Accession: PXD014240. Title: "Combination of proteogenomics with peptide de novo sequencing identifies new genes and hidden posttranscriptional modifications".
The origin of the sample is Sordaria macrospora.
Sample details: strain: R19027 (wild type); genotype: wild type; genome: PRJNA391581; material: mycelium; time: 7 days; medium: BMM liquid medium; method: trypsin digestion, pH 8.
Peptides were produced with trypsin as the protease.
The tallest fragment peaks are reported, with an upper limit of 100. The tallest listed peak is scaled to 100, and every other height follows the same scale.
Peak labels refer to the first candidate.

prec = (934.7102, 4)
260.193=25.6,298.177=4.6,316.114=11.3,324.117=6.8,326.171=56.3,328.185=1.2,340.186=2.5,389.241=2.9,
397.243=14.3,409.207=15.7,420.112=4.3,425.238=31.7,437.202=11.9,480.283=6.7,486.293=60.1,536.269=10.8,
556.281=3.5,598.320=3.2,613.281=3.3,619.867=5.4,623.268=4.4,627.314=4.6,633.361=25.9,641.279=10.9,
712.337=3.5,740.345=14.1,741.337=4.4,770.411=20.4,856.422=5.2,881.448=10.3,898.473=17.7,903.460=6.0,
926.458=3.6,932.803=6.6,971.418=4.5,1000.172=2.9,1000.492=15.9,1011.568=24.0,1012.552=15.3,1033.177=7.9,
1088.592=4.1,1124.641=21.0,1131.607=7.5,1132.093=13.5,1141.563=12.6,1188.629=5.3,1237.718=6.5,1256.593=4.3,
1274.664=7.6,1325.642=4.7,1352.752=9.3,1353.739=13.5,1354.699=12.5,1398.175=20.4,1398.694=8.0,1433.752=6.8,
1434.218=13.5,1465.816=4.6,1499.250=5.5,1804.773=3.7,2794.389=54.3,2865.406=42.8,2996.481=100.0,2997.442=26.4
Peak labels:
  260.193 y2
  389.241 y3
  486.293 y4
  633.361 y5
  770.411 y6
  898.473 y7
  1011.568 y8
  1124.641 y9
  1237.718 y10
  1352.752 y11
  1465.816 y12
  1131.607 y20^2+
  2794.389 y25
  2865.406 y26
  2996.481 y27
  316.114 b3
  641.279 b6
  740.345 b7
  881.448 y7-17
  623.268 b6-18
  613.281 a6
  326.171 int(PDL)
  328.185 int(DLV)
  340.186 int(PEL)
  425.238 int(PDLV)
  556.281 int(PDLVM)
  627.314 int(PDLVMA)
Sequence: GEEPDLVMASC(+57.02)GDISTHESLAAIDLLLQHFPELK - very high
Modifications: carbamidomethylation on C11 | Calculated monoisotopic mass: 3734.8172 Da | Precursor mass error: -1.5 ppm | Intensity explained: 64% | Backbone bonds with an ion: 17 of 33 | Protein match: Phosphoketolase (SMACR_06396, A0A8S8ZI62) | Position in protein: 636-669 | Species: Sordaria macrospora